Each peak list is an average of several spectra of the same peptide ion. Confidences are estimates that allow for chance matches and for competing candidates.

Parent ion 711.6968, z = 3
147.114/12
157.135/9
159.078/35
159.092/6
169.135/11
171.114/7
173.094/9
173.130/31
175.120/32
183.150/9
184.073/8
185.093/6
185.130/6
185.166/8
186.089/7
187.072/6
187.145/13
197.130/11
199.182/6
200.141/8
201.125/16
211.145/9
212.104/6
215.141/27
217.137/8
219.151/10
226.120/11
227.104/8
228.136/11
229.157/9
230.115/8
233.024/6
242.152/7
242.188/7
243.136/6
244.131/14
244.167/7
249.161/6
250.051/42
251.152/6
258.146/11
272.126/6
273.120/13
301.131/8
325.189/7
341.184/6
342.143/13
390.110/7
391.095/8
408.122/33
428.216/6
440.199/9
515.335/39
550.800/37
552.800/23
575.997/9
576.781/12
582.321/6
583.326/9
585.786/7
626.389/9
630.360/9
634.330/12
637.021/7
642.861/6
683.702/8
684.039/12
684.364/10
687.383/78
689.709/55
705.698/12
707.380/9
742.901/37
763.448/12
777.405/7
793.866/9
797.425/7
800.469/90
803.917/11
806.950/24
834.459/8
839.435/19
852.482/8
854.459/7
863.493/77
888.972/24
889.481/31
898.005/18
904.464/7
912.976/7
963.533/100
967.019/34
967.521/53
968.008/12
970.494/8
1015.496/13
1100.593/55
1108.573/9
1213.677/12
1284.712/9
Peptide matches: {"SANC[Dioxidation]LKAEAIHYIGDLVQR": "99%"}
Chemical formula: C91H149N27O30S | Monoisotopic mass: 2132.0684 Da | Explained intensity: 52% | Bonds covered: 15 of 18 | Residues whose order the peaks leave open: S1-A2, L16-Q18
Fragment ions: 157.135 (internal AI-CO); 159.078 (b2); 171.114 (internal IG); 175.120 (y1); 185.130 (internal AI); 186.089 (internal AN); 200.141 (internal KA); 228.136 (internal VQ); 242.188 (internal LK); 250.051 (internal NC[Dioxidation]); 251.152 (internal IH); 272.126 (internal AEA); 273.120 (b3); 301.131 (internal HY); 390.110 (b4-H2O); 391.095 (b4-NH3); 408.122 (b4); 515.335 (y4); 550.800 (y9^2+); 576.781 (b11-H2O^2+); 585.786 (b11^2+); 630.360 (y5); 642.861 (y11^2+); 687.383 (y6); 705.698 (parent-H2O^3+); 707.380 (y12^2+); 742.901 (y13^2+); 800.469 (y7); 806.950 (y14^2+); 863.493 (y15^2+); 963.533 (y8); 1015.496 (b10-H2O); 1100.593 (y9); 1213.677 (y10); 1284.712 (y11)

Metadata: The sample originates from Escherichia coli. Fragmentation = HCD.